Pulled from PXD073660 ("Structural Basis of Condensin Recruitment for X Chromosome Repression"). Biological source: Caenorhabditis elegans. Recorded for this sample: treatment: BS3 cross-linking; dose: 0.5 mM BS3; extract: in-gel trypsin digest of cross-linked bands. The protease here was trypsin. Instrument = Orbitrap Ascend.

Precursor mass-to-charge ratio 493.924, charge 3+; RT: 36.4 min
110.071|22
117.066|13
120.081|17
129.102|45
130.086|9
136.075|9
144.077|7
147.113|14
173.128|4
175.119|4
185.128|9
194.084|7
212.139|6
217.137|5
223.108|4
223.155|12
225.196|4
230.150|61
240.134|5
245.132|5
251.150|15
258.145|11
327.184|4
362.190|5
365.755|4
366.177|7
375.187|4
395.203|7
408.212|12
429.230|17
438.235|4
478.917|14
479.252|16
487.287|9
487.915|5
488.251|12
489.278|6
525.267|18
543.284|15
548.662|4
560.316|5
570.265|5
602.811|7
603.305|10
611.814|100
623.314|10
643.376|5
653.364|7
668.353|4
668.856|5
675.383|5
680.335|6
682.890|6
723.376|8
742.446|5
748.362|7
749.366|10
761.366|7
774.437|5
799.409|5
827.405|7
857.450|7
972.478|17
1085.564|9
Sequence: (cam)-SIHLDGFKSYQK
Probability correct: 0.80
Alternatives: something unlisted, 0.20
Observed mass: 1478.750 Da
Fragment ions: 611.81 y10++, 230.15 a2, 129.10 y1-H2O, 110.07 imm(H), 525.27 y4, 429.23 y7++, 972.48 y8, 120.08 imm(F), 543.28 y9++, 251.15 int. IH, 147.11 y1, 117.07 a1, 488.25 precursor-NH3+++, 223.16 int. IH-CO, 408.21 y10+++, 258.15 b2, 603.31 b10++, 623.31 b5, 1085.56 y9, 136.08 imm(Y), 130.09 y1-NH3, 602.81 y10-H2O++, 366.18 int. HLD, 653.36 y5, 857.45 y7, 395.20 b3, 827.41 b7, 680.34 b6, 487.92 precursor-H2O+++, 668.86 y11++ M+1, 240.13 b2-H2O, 799.41 a7, 327.18 y5++, 438.24 y3, 668.35 y11++